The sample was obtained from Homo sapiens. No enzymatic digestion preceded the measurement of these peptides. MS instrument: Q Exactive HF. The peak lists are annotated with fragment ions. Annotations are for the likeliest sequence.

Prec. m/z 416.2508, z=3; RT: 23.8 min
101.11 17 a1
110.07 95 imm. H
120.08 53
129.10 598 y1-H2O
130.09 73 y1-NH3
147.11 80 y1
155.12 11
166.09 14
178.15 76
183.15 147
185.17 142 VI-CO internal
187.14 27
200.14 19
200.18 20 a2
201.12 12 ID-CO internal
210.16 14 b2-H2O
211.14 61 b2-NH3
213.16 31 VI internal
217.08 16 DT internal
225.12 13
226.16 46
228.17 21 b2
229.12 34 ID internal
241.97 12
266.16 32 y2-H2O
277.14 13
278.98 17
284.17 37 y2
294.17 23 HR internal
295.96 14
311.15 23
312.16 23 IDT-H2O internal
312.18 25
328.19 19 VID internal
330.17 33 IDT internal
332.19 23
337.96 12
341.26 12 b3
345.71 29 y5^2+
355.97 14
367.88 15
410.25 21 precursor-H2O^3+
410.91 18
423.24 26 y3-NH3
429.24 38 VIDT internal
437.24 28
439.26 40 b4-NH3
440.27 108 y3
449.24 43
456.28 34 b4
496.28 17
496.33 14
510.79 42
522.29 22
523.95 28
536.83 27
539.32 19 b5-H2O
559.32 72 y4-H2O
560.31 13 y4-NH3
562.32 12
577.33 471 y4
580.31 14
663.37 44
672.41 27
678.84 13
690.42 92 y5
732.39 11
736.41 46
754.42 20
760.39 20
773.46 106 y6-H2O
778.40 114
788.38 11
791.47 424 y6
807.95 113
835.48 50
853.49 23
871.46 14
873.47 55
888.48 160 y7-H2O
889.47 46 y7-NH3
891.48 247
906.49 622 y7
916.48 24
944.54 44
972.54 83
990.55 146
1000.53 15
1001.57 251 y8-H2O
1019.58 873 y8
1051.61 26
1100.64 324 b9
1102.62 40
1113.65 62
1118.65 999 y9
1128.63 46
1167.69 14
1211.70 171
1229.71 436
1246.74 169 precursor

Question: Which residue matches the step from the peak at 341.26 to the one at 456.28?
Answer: Delta = 115.02; match: aspartate (D) (residue mass 115.03).

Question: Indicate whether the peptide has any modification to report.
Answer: Negative.

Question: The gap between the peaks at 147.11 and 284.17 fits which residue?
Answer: The interval measures 137.06 and matches histidine (H), residue mass 137.06.

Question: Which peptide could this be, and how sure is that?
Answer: KVIDTLHRHK
Confidence: 0.99

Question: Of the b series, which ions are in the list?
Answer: b2, b3, b4 and b9.

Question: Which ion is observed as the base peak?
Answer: Identity of m/z 1118.65: y9 - the last 9 residues (VIDTLHRHK), charge 1+.

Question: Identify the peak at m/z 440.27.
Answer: The peak at m/z 440.27 is assigned to y3, which represents the last 3 residues (RHK), charge 1+.